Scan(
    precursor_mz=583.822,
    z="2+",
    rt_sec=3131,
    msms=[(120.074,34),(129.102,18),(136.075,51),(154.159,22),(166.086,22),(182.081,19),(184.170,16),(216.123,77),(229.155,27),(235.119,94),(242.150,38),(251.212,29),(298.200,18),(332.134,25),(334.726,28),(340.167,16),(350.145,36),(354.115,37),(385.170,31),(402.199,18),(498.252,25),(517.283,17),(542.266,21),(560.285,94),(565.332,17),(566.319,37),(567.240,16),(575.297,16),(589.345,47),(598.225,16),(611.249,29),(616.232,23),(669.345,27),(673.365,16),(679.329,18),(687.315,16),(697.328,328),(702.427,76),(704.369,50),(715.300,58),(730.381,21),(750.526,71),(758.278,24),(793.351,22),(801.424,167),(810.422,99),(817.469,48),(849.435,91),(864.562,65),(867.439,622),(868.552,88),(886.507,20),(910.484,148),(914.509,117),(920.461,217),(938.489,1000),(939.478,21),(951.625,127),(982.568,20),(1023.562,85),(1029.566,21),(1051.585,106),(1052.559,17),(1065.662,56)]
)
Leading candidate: HPDPLHLGALP (firm)
Elemental formula: C54H83N15O14; Share of listed intensity explained: 67%; Cleavages seen: 9 of 10; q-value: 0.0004; Protein: Cleavage and polyadenylation specificity factor subunit 2 (CPSF2, Q9P2I0); Observed mass: 1165.629 Da
What each peak is: 938.49 -> b9, 867.44 -> b8, 697.33 -> b6, 920.46 -> b9-H2O, 910.48 -> a9, 914.51 -> y9-H2O, 1051.59 -> b10, 810.42 -> b7, 560.29 -> b5, 235.12 -> b2, 849.44 -> b8-H2O, 589.35 -> int(PLHLGA), 242.15 -> int(LGA), 350.15 -> b3, 229.16 -> y2, 669.35 -> a6, 332.13 -> b3-H2O, 1029.57 -> y10, 542.27 -> b5-H2O, 679.33 -> b6-H2O, 517.28 -> b10-H2O++, 575.30 -> precursor-NH3++, 340.17 -> b6-H2O++, 673.37 -> int(PDPLHL)

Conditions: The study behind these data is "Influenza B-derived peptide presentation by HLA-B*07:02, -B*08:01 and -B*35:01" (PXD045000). The origin of the sample is Homo sapiens. Sample conditions: strain: C1R.B*35:01; material: B-lymphoblastoid cells; genotype: transfected with HLA-B*35:01; treatment: uninfected; extract: HLA class I peptides immunopurified with W6/32 antibody; fraction: pool 4. The peptides went into the measurement without being digested by a protease. These spectra were measured on Q Exactive.